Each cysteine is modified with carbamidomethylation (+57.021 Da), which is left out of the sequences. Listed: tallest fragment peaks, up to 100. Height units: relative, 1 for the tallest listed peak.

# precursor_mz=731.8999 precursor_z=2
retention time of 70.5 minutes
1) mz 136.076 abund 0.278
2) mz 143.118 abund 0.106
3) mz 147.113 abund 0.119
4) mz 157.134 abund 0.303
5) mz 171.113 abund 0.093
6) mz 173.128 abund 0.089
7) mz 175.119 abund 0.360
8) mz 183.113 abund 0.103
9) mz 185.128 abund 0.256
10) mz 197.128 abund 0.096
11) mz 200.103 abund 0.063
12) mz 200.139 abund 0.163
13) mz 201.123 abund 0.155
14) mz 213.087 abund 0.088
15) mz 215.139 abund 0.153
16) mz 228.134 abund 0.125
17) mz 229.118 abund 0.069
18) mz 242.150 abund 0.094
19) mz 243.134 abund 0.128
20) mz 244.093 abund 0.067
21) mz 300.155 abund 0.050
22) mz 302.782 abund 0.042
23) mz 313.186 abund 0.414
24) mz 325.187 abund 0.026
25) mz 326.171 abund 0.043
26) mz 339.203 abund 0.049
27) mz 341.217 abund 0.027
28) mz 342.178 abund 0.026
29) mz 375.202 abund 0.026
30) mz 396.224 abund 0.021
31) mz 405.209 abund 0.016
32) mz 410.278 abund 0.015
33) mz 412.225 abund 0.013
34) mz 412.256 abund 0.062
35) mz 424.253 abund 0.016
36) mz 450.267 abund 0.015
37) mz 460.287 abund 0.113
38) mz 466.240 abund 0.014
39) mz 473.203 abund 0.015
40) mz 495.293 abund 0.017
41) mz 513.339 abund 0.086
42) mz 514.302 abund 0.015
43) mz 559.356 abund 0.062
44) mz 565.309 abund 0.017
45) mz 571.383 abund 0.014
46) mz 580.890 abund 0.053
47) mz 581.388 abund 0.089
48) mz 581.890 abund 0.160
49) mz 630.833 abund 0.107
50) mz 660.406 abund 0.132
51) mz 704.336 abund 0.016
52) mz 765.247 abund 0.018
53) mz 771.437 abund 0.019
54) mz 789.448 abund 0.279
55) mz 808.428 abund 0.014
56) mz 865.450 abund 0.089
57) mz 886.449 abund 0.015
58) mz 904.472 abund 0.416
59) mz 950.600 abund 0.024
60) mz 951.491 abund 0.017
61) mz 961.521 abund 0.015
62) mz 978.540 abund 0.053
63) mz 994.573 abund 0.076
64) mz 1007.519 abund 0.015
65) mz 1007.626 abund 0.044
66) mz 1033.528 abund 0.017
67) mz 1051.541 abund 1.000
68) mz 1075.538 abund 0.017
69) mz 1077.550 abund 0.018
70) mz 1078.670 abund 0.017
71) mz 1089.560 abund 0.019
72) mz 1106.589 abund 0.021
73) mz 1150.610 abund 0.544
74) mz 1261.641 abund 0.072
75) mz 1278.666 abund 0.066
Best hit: ALQVFDETVSVVR (prob. 0.99)
Mods: none | Formula: C65H107N17O21 | Theoretical neutral mass: 1461.7827 Da | Explained intensity: 66% | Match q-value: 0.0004 | Neutral mass: 1461.785 Da | Residues the ladder does not order: A1-L2, S10-V12
Peak labels: [(175.12, "y(1)"), (460.29, "y(4)"), (559.36, "y(5)"), (660.41, "y(6)"), (789.45, "y(7)"), (904.47, "y(8)"), (1051.54, "y(9)"), (1150.61, "y(10)"), (1278.67, "y(11)"), (185.13, "b(2)"), (313.19, "b(3)"), (412.26, "b(4)"), (771.44, "y(7)-H2O"), (1033.53, "y(9)-H2O"), (1261.64, "y(11)-NH3"), (630.83, "y(11)-H2O^2+"), (157.13, "a(2)"), (173.13, "int TV-CO"), (183.11, "int TV-H2O"), (200.14, "int QV-CO"), (201.12, "int TV"), (228.13, "int QV"), (242.15, "int LQ"), (341.22, "int LQV"), (375.20, "int QVF")]

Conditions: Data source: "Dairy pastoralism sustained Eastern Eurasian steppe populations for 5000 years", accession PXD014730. The sample: organism: Homo sapiens (ancient); material: dental calculus; extract: demineralized, SP3 protein extraction. Cleaved with trypsin. MS used: Q Exactive.